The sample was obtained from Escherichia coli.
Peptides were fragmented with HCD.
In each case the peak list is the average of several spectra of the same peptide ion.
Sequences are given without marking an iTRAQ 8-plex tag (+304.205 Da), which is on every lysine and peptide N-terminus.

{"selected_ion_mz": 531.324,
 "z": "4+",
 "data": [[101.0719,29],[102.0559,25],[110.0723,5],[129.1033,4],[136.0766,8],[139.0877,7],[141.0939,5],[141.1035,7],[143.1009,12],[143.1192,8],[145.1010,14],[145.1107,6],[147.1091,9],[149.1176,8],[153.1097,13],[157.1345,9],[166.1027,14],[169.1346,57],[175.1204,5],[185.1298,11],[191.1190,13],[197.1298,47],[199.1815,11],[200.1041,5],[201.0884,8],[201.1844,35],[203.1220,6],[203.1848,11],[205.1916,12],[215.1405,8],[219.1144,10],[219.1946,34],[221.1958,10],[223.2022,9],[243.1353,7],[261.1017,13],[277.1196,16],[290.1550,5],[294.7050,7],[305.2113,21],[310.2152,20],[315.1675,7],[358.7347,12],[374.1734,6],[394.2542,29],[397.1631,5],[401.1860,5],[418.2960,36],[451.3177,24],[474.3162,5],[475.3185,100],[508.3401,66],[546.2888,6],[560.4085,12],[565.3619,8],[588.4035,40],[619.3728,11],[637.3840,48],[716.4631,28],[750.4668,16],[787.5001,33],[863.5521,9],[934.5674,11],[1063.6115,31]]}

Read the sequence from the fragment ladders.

Precursor neutral mass is 2121.267 Da (m/z 531.324, charge state 4+).

y series (read from the C-terminus; start 19.018, water plus a proton):
y1 451.3177: +432.2999 = K(+304.21)
y2 508.3401: +57.0224 = G
y3 637.3840: +129.0439 = E
y4 750.4668: +113.0828 = L/I
y5 863.5521: +113.0853 = L/I
Subtract the last y ion from the whole peptide (MH+): 1258.72 = residues left unassigned

b series, N-terminal residue first, counted from a proton (1.007):
b1 418.2960: +417.2887 = L/I with the terminal +304.21
b2 475.3185: +57.0225 = G
b3 588.4035: +113.0850 = L/I
b4 716.4631: +128.0596 = Q
b5 787.5001: +71.0370 = A
b6 934.5674: +147.0673 = F
b7 1063.6115: +129.0441 = E

Given the precursor mass, the b ion at 1063.6115 and the y ion at 863.5521 break bonds that are 196.12 apart: a mass that would fit P + V

So far the sequence reads LGLQAFE[196.12 Da]LLEGK, with masses in place of the unread parts. Any L could be I.

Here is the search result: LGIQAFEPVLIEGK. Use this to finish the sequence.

- PV: calculated 196.121, observed 196.12
Whole peptide: calculated 2121.266 Da, measured 2121.267.

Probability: 0.99
Fragment ions: imm. Q 101.07 | imm. E 102.06 | internal-PV-CO 169.13 | internal-AF-CO 191.12 | internal-PV 197.13 | internal-QA 200.10 | internal-IE-CO 215.14 | internal-AF 219.11 | internal-IE 243.14 | internal-FE 277.12 | cleaved tag 305.21 | internal-PVL 310.22 | internal-FEP 374.17 | b1+ 418.30 | y1+ 451.32 | b2+ 475.32 | y2+ 508.34 | a3+ 560.41 | b3+ 588.40 | y3-H2O+ 619.37 | y3+ 637.38 | b4+ 716.46 | y4+ 750.47 | b5+ 787.50 | y5+ 863.55 | b6+ 934.57 | b7+ 1063.61